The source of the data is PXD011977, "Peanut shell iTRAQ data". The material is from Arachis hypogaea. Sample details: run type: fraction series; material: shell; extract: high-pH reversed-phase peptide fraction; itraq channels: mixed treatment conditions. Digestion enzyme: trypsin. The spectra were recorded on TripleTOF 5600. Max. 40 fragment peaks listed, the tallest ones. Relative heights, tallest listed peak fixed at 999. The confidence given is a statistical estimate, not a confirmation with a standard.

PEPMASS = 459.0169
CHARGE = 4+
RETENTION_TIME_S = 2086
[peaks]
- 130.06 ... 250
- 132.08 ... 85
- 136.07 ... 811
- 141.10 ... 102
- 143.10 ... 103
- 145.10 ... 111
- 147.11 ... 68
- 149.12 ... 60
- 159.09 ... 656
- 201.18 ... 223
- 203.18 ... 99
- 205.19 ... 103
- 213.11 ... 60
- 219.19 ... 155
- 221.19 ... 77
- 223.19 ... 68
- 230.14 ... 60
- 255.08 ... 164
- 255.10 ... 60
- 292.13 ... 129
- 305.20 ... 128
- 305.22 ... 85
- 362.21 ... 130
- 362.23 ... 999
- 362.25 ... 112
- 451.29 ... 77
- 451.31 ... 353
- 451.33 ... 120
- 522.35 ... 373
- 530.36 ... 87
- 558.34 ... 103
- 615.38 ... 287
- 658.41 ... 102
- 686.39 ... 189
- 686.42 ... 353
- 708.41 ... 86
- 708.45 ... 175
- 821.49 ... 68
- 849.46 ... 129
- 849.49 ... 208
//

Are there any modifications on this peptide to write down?
Yes, record an iTRAQ 8-plex tag on the N-terminus and an iTRAQ 8-plex tag on K11.

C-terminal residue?
Lysine, written K.

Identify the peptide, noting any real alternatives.
(itraq8)-GPVGAYYLWAK(itraq8) (99%)

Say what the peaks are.
m/z 136.07: imm Y
m/z 159.09: imm W
m/z 305.20: tag ion
m/z 362.23: b1
m/z 451.31: y1
m/z 522.35: y2
m/z 530.36: a3
m/z 558.34: b3
m/z 615.38: b4
m/z 658.41: a5
m/z 686.42: b5
m/z 708.45: y3
m/z 821.49: y4
m/z 849.46: b6

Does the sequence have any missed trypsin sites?
It has none.